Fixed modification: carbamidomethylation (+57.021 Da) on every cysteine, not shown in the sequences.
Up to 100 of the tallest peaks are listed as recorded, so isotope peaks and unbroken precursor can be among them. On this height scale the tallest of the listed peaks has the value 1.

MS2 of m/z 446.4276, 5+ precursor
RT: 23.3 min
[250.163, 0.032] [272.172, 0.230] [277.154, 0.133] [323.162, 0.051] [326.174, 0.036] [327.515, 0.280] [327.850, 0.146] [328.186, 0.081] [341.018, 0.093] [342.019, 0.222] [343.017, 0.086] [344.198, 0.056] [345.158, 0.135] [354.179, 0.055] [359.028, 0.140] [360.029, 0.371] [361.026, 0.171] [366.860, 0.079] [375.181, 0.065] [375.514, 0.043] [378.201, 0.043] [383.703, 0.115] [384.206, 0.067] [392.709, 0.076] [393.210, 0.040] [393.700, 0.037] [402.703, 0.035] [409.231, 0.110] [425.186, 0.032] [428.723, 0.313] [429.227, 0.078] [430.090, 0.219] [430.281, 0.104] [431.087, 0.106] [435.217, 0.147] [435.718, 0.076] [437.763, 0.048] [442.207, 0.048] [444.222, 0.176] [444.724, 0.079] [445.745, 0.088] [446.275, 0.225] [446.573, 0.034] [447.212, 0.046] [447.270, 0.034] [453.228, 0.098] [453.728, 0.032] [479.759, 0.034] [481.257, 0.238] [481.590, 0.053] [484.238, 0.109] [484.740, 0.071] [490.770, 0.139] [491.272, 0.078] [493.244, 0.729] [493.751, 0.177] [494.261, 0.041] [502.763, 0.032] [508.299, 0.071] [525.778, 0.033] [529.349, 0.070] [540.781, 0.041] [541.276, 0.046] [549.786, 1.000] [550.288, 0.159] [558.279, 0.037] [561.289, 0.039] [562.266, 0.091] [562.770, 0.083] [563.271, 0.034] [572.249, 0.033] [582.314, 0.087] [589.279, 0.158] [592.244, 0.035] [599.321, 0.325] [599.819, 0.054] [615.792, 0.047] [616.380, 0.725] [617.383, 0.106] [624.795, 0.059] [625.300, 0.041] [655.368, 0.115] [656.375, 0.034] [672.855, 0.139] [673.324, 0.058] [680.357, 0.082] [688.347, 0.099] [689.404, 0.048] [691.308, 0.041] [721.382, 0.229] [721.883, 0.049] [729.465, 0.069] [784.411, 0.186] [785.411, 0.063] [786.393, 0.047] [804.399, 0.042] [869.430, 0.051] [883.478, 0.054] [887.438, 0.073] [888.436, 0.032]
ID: ETSHHVLTVEDPVEFVHPR, probability 0.99
Mods: none; Elemental formula: C99H150N28O31; Calculated mass: 2227.1022 Da; Precursor error: -0.3 ppm; Protein's organism: Myxococcus xanthus; Observed mass: 2227.102 Da
Marked peaks:
y2	272.172
y3	409.231
y4	508.299
y5	655.368
y6	784.411
y6^2+	392.709
y7	883.478
y8^2+	490.770
y8^3+	327.515
b5	592.244
b7	804.399
b7^2+	402.703
b8^2+	453.228
b9^2+	502.763
b11^2+	624.795
b12^2+	673.324
y6-18^2+	383.703
b7-18	786.393
b7-18^2+	393.700
b8-18	887.438
b8-18^2+	444.222
b10-18^2+	558.279
b11-18^2+	615.792
PVE internal	326.174
FVH internal	384.206
FVHP internal	481.257
y8^3+ isotope	327.850
y8^3+ 2nd isotope	328.186
y6^2+ isotope	393.210
b8-18^2+ isotope	444.724
b8^2+ isotope	453.728
y8^2+ isotope	491.272
b11^2+ isotope	625.300
y5 isotope	656.375
y6 isotope	785.411
b8-18 isotope	888.436

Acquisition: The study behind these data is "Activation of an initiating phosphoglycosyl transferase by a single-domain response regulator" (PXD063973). This one is from Myxococcus xanthus DK 1622. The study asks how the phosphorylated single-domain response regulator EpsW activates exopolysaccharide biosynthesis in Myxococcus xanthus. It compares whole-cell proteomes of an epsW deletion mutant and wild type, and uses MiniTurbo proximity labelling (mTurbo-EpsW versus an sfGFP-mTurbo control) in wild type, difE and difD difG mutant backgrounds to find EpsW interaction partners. Sample details: strain: DK1622 background; material: cells. Protein digestion was performed with trypsin. The instrument in this experiment was Orbitrap Exploris 480; ions were fragmented by HCD.